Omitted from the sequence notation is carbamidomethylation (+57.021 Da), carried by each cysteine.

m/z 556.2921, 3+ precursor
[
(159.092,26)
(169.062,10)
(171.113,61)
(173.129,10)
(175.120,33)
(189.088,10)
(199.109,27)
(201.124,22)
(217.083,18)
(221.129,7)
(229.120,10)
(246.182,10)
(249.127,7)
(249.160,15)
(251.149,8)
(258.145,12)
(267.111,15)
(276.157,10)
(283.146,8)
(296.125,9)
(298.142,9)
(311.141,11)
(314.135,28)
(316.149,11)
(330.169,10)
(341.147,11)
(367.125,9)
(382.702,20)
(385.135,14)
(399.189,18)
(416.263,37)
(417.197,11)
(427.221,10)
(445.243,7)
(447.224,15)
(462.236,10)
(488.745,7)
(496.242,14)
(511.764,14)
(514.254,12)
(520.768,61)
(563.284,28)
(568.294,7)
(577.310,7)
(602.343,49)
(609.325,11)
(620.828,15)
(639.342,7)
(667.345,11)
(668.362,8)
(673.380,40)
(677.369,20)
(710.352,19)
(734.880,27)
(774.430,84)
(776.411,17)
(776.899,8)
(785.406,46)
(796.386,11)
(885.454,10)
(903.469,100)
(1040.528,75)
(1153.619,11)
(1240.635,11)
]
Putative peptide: PTDLSIHETAWGLAR (high)
Intensity explained: 80%
Observed mass: 1665.854 Da
Residues the ladder does not order: G12-A14
Marked peaks:
159.092	immonium W
171.113	a2
173.129	internal LS-CO
175.120	y1
189.088	internal TD-CO
199.109	b2
201.124	internal LS
217.083	internal TD
229.120	internal DL
251.149	internal IH
267.111	internal HE
296.125	b3-H2O
298.142	internal DLS-H2O
314.135	b3
316.149	internal DLS
330.169	internal TDL
382.702	b7++
416.263	y4
417.197	internal TDLS
427.221	b4
447.224	b8++
488.745	b9-H2O++
496.242	b5-H2O
511.764	y9-H2O++
514.254	b5
520.768	y9++
577.310	y10++
602.343	y5
609.325	b6-H2O
620.828	y11++
668.362	y12-H2O++
673.380	y6
677.369	y12++
734.880	y13++
774.430	y7
776.899	y14-NH3++
785.406	y14++
885.454	y8-H2O
903.469	y8
1040.528	y9
1153.619	y10
1240.635	y11

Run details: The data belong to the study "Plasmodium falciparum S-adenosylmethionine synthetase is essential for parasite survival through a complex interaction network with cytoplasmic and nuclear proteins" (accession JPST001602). Sample conditions: organism: Plasmodium falciparum; strain: NF54; extract: streptavidin pull-down of biotinylated proteins; method: nanoLC-MS/MS Orbitrap Exploris 480 DDA positive mode. Proteins were subjected to digestion with trypsin. Fragment ions were generated by HCD.